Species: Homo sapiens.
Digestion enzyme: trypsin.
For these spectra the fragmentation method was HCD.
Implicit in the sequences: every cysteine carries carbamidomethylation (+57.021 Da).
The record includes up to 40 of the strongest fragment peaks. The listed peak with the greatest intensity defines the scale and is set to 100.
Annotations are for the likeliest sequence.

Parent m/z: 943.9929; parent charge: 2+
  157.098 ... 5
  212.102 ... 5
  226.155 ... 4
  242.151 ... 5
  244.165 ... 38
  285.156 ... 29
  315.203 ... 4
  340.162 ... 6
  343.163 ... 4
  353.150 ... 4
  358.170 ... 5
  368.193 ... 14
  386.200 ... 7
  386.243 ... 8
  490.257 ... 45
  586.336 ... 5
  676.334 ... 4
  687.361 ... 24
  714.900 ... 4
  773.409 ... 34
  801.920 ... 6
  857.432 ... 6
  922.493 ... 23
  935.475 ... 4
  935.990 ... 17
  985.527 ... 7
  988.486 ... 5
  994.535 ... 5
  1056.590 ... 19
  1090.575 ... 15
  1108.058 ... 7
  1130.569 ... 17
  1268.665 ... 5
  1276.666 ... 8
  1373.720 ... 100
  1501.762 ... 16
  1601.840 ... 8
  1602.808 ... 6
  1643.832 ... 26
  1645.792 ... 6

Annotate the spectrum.
157.10 b1 | 226.16 y2-H2O | 244.17 y2 | 285.16 b2 | 315.20 y3 | 340.16 internal-QTQ-H2O | 358.17 internal-QTQ | 368.19 b3-H2O | 386.20 b3 | 386.24 y4 | 687.36 y13++ | 801.92 y15++ | 857.43 y16-NH3++ | 935.48 prec-NH3++ | 985.53 y9 | 1056.59 y10 | 1276.67 y12 | 1373.72 y13 | 1501.76 b13 | 1602.81 y15 | 1643.83 b15

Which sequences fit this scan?
(carb)-IQTQPGYANTLRDAAPK
Chance of being right: 99%

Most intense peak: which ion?
m/z: 1373.720 | Ion: y13 | Description: the last 13 residues (PGYANTLRDAAPK), charge 1+

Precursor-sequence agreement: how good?
Referenced to the computed m/z of 943.9896, the error is +3.5 ppm.

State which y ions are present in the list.
y2, y3, y4, y9, y10, y12, y13 and y15.

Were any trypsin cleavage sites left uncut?
1, namely after R12.